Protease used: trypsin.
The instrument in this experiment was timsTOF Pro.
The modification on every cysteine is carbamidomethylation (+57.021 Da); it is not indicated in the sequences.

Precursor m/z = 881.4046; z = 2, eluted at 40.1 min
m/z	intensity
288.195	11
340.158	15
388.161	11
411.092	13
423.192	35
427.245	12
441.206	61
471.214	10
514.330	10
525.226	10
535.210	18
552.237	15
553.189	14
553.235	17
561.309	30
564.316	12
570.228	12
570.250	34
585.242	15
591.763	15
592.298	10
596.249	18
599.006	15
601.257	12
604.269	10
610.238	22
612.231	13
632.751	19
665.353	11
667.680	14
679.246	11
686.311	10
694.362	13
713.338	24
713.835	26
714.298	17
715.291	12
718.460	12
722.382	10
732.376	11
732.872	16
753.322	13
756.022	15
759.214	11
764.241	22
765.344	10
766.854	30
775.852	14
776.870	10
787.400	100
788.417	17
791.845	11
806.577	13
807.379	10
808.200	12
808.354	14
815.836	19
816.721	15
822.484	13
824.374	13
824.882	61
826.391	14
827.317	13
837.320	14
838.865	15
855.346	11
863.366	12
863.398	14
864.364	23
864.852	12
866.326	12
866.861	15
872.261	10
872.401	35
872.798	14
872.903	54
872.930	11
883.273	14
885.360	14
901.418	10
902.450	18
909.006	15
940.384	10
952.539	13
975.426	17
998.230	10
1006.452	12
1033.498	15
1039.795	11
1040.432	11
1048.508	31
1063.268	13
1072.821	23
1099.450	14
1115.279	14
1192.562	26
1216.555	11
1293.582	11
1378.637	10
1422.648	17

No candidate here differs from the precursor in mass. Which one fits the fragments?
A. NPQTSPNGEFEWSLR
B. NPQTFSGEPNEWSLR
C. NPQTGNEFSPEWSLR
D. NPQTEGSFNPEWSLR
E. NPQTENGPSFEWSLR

Answer D: NPQTEGSFNPEWSLR. The counts of b and y ions that match are 5 for A, 5 for B, 7 for C, 10 for D and 7 for E.

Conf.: 0.99
Ions assigned: y6 at 787.400, b4 at 441.206, precursor-NH3^2+ at 872.903, precursor-H2O^2+ at 872.401, b4-H2O at 423.192, b5 at 570.250, y8 at 1048.508, y4 at 561.309, y13-H2O^2+ at 766.854, y10 at 1192.562, b6-NH3 at 610.238, b7 at 714.298, y12 at 1422.648, b3 at 340.158, b5-H2O at 552.237, y13^2+ at 775.852, y14^2+ at 824.374